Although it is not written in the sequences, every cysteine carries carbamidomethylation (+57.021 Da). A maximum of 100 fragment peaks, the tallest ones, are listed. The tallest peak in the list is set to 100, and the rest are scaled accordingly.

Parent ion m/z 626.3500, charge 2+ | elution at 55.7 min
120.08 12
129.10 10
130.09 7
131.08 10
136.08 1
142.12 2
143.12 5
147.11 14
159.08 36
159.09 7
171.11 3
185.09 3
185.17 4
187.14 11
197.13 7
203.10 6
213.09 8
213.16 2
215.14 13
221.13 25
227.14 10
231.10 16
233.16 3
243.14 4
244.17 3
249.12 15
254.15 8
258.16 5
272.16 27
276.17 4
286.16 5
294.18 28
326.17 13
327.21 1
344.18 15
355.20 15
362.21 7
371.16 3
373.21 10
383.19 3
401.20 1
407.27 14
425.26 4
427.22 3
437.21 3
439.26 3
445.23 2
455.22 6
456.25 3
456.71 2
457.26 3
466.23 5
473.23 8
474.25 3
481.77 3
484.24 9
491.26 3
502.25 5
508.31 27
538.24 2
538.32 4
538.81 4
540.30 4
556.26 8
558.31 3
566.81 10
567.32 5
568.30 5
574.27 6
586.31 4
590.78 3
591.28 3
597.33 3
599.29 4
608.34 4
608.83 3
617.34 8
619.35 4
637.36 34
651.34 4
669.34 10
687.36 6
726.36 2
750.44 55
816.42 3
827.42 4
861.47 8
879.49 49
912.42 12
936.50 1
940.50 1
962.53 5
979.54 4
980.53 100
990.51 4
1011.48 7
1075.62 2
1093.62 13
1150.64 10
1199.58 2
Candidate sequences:
1. TGLTQ(deam)IETLFK (probable)
Mods: deamidation on Q5
Matched intensity: 73%
Backbone bonds with an ion: 10 of 10
Protein match: Creatine kinase B-type (CKB, P12277)
Protein's organism: Homo sapiens
Precursor neutral mass: 1250.685 Da
Order not shown by the fragments: none
Ion assignments: 980.53 = y8, 750.44 = y6, 879.49 = y7, 159.08 = b2, 637.36 = y5, 294.18 = y2, 508.31 = y4, 272.16 = b3, 231.10 = int TQ(deam), 344.18 = int LTQ(deam), 355.20 = b4-H2O, 407.27 = y3, 147.11 = y1, 326.17 = int LTQ(deam)-H2O, 215.14 = int LT, 1093.62 = y9, 120.08 = immonium F, 187.14 = int LT-CO, 373.21 = b4, 131.08 = a2, 1150.64 = y10, 566.81 = y10-H2O^2, 129.10 = y1-H2O, 484.24 = b5-H2O, 861.47 = y7-H2O, 617.34 = p-H2O^2, 254.15 = b3-H2O, 213.09 = int TQ(deam)-H2O, 473.23 = int TQ(deam)IE, 197.13 = int LT-H2O, 130.09 = y1-NH3, 362.21 = int TLF, 203.10 = int TQ(deam)-CO, 143.12 = int GL-CO, 962.53 = y8-H2O, 502.25 = b5, 619.35 = y5-H2O, 243.14 = int Q(deam)I, 276.17 = y2-H2O, 827.42 = b8-H2O, 457.26 = int LTQ(deam)I, 171.11 = int GL, 481.77 = y8-H2O^2, 597.33 = b6-H2O, 244.17 = a3, 726.36 = b7-H2O, 1075.62 = y9-H2O, 401.20 = int GLTQ(deam), 940.50 = b9-H2O

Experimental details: The sample was sourced from Homo sapiens. Spectra were acquired by HCD fragmentation.